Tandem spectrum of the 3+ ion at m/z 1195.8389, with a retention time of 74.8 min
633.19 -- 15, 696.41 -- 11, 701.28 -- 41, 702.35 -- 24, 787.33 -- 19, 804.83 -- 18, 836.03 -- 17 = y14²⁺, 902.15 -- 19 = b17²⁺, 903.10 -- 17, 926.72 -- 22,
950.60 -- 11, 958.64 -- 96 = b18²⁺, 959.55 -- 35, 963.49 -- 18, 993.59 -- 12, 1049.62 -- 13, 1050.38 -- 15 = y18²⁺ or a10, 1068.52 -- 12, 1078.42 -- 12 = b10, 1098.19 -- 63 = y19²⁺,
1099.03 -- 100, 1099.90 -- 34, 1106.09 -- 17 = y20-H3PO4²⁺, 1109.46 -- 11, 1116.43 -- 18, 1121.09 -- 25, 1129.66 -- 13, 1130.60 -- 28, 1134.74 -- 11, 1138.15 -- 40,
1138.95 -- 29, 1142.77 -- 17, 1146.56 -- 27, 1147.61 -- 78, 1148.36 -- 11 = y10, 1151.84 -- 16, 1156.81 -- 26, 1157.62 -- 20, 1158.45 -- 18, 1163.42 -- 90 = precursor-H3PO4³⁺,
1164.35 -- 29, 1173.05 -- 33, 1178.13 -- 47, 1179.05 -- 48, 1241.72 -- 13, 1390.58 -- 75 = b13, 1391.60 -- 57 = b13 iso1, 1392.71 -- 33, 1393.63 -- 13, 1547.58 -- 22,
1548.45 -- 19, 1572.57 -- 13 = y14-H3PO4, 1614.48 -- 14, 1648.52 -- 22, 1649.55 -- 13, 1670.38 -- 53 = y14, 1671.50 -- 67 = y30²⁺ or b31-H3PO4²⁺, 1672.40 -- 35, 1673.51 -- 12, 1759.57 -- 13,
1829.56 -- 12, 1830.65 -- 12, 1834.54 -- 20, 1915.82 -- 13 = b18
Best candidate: MLPHAPGVQM[+15.9949]QAIPEDAIPEES[+79.9663]GDEDEEDPDK
How sure: 0.60
Other contenders: M[+15.9949]LPHAPGVQMQAIPEDAIPEES[+79.9663]GDEDEEDPDK (0.30)
The doubt is over which residue is modified.
Protein: Histone deacetylase 1 (Hdac1, O09106)
Protein positions: 372-403

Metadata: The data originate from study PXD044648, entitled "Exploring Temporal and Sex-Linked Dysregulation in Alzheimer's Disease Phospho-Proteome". The sample derives from Mus musculus. Hippocampus lysed in 2% SDS with protease/phosphatase inhibitors, FASP digestion with LysC/trypsin, C18 desalting, TiO2 phosphopeptide enrichment; 300 ng injected, randomized; NanoAcquity UPLC with Orbitrap Elite LC-MS/MS. Sample details: material: hippocampus; time: 9 months of age; extract: TiO2-enriched phosphopeptides. Peptides were generated by digestion with trypsin. Precursors were fragmented using CID; instrument: LTQ Orbitrap Elite. The fragment scans are low resolution (about ±0.5 m/z).